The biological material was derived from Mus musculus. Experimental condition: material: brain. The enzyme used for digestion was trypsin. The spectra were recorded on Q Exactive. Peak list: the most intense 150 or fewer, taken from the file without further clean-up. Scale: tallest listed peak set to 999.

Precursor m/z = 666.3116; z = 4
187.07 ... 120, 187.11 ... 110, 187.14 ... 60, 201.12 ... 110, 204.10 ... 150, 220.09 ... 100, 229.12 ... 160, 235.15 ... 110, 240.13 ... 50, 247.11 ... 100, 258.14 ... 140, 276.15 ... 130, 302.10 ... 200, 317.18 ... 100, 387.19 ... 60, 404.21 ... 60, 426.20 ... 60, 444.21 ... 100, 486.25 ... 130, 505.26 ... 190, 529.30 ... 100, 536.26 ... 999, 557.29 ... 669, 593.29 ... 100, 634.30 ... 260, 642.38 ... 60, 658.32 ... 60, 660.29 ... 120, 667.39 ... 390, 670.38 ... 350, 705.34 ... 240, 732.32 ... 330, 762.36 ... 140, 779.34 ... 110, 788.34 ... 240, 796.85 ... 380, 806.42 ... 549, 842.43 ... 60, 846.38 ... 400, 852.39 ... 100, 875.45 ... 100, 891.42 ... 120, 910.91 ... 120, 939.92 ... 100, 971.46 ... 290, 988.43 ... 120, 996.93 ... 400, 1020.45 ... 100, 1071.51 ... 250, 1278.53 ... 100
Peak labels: y2 +EK = 276.15 | y3 +Q = 404.21 | y4 +T = 505.26 | y5 +E = 634.30 | y6 +Q = 762.36 | y7 +E = 891.42 | y8 +E = 1020.45 | y10 +EE = 1278.53 | y12²⁺ +GK = 732.32 | y13²⁺ +E = 796.85 | y14²⁺ +V = 846.38 | y15²⁺ +E = 910.91 | y17²⁺ +N[+0.9840]G = 996.93 | b2 +KE = 258.14 | b4 +DI = 486.25 | b5 +A = 557.29 | b6 +I = 670.38 | b8 +N[+0.9840]G = 842.43 | b9 +E = 971.46 | y3-NH3 = 387.19 | y13-NH3²⁺ = 788.34 | b2-H2O = 240.13 | a5 = 529.30 | a6 = 642.38 | internal-GE = 187.07 | internal-DI-CO = 201.12 | internal-DI = 229.12 | internal-N[+0.9840]GE = 302.10 | internal-EGKE = 444.21
Peptide: KEDIAIN[+0.9840]GEVEGKEEEEQETQEK
How sure: high
Formula: C109H176N28O49
Bond coverage: 16 of 22
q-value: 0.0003
From protein: Neurofilament medium polypeptide (Nefm, P08553)
Protein positions: 729-751
Organism: Mus musculus
Measured neutral mass: 2661.217 Da
Residues whose order the peaks leave open: K1-E2, D3-I4, N7-G8, G12-K13, E22-K23